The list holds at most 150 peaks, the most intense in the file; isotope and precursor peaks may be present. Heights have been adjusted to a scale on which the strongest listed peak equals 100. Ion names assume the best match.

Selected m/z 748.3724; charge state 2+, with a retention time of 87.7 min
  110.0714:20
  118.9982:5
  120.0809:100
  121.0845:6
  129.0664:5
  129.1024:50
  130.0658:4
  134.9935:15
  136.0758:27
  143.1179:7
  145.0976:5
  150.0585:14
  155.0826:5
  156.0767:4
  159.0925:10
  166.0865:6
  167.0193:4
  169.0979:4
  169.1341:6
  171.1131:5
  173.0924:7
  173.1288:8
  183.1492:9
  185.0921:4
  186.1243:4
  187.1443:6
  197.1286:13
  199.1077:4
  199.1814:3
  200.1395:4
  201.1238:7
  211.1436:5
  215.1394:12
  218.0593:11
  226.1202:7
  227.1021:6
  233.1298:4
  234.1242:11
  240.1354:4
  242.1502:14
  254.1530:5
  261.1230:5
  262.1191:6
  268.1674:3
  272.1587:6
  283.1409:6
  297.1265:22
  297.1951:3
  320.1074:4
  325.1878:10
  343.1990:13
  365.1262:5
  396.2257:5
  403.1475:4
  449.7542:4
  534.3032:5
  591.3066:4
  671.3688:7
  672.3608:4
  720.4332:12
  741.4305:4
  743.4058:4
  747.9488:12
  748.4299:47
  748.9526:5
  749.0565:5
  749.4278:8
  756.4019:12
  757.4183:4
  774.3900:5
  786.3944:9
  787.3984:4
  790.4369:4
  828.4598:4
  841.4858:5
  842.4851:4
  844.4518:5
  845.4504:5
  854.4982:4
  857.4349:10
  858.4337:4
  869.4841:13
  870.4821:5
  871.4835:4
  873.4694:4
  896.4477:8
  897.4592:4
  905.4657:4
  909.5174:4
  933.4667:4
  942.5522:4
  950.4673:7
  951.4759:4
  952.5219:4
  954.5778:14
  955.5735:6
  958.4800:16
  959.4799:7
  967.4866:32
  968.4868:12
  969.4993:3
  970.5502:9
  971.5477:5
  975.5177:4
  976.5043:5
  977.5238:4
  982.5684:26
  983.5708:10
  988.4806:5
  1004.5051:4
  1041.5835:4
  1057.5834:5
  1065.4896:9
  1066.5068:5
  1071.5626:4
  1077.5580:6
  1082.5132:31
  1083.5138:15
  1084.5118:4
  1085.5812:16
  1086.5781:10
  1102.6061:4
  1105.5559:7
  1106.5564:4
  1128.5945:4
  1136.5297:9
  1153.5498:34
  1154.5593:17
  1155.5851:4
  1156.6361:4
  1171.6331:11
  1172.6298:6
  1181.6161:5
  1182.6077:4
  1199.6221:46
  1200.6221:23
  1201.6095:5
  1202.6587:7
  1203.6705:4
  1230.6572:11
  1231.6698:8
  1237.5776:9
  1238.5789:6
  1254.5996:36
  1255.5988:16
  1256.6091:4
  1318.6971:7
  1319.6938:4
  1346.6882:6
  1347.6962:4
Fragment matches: {"150.0585": "y1+ +M", "297.1265": "y2+ +F", "896.4477": "y7+", "967.4866": "y8+ +A", "1082.5132": "y9+ +D", "1153.5498": "y10+ +A", "1254.5996": "y11+ +T", "129.0664": "b2+ +AG", "242.1502": "b3+ +L", "343.1990": "b4+ +T", "756.4019": "b8+", "869.4841": "b9+ +L", "982.5684": "b10+ +L", "1085.5812": "b11+ +C", "1199.6221": "b12+ +N", "1346.6882": "b13+ +F", "950.4673": "y8-NH3+", "1065.4896": "y9-NH3+", "1136.5297": "y10-NH3+", "1237.5776": "y11-NH3+", "325.1878": "b4-H2O+", "396.2257": "b5-H2O+", "1181.6161": "b12-H2O+", "591.3066": "b12-H2O++", "841.4858": "a9+", "954.5778": "a10+", "1057.5834": "a11+", "1171.6331": "a12+", "1318.6971": "a13+", "143.1179": "internal GL-CO", "145.0976": "internal TA-CO", "155.0826": "internal TA-H2O", "171.1131": "internal GL", "173.0924": "internal TA", "187.1443": "internal LT-CO", "197.1286": "internal LT-H2O", "215.1394": "internal LT", "218.0593": "internal CN", "234.1242": "internal NF-CO", "262.1191": "internal NF", "272.1587": "internal GLT", "365.1262": "internal CNF", "120.0809": "immonium F", "121.0845": "immonium F isotope", "842.4851": "a9+ isotope", "870.4821": "b9+ isotope", "871.4835": "b9+ 2nd isotope", "897.4592": "y7+ isotope", "951.4759": "y8-NH3+ isotope", "955.5735": "a10+ isotope", "968.4868": "y8+ isotope", "983.5708": "b10+ isotope", "1083.5138": "y9+ isotope", "1084.5118": "y9+ 2nd isotope", "1086.5781": "b11+ isotope", "1154.5593": "y10+ isotope", "1172.6298": "a12+ isotope", "1200.6221": "b12+ isotope", "1238.5789": "y11-NH3+ isotope", "1255.5988": "y11+ isotope", "1256.6091": "y11+ 2nd isotope", "1319.6938": "a13+ isotope", "1347.6962": "b13+ isotope"}
Assignment: AGLTADARLLCNFM
Conf.: 0.99
Competing matches: none close
Modifications: none; Elemental formula: C64H106N18O19S2; Intensity explained: 57%; Backbone bonds with an ion: 12 of 13; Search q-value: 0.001; Protein's organism: Homo sapiens; Stretches of unproven order: A1-G2

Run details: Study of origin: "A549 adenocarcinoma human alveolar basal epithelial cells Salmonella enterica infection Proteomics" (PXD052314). The study's record names Escherichia coli and Homo sapiens. Sample conditions: strain: A549; material: cells. The peptides went into the measurement without being digested by a protease. Peptides were fragmented with HCD and the spectra were recorded on Orbitrap Exploris 480.